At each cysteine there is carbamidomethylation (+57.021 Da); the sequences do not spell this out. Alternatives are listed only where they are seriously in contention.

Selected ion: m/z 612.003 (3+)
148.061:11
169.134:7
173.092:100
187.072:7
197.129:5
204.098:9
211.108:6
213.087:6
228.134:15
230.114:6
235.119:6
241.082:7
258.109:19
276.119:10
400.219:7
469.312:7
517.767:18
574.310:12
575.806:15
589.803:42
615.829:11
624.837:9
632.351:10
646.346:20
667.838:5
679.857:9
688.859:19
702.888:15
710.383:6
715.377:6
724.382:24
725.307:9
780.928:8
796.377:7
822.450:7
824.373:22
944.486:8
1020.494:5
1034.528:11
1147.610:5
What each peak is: 173.092: y2 +PG | 228.134: b2 +VQ | 469.312: b4 +KL | 944.486: b8 | 589.803: b10(2+) +PH | 646.346: b11(2+) +I | 702.888: b12(2+) +I | 780.928: b14(2+) +VG | 211.108: b2-17 | 822.450: b15-18(2+) | 235.119: int PH
Sequences that fit:
1. VQKLQM(ox)EAPHIIVGTPG [0.99]
Modifications: oxidation on M6; Formula: C81H136N22O24S; Explained intensity: 44%; Protein: Eukaryotic initiation factor 4A-I (Eif4a1, P60843); Residues: 144-160; Organism: Mus musculus; Neutral mass: 1832.987 Da; Residues the ladder does not order: V1-Q2, K3-L4, Q5-A8, P9-H10, V13-G14, P16-G17

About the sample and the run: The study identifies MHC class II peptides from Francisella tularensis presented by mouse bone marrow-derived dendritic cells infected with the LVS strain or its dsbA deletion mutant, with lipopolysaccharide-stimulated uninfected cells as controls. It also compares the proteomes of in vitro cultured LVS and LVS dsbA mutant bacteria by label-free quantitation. MHC-II (I-Ab) complexes were immunoprecipitated with Y-3P antibody, acid-eluted and cleaned by SCX and C18 solid-phase extraction. Bacterial pellets were lysed in SDC and digested with Lys-C/trypsin. Nano-LC C18 reversed phase with positive-mode HCD DDA on a Q Exactive. Peptides analyzed as is, no protease digest. Analysis was carried out on Q Exactive.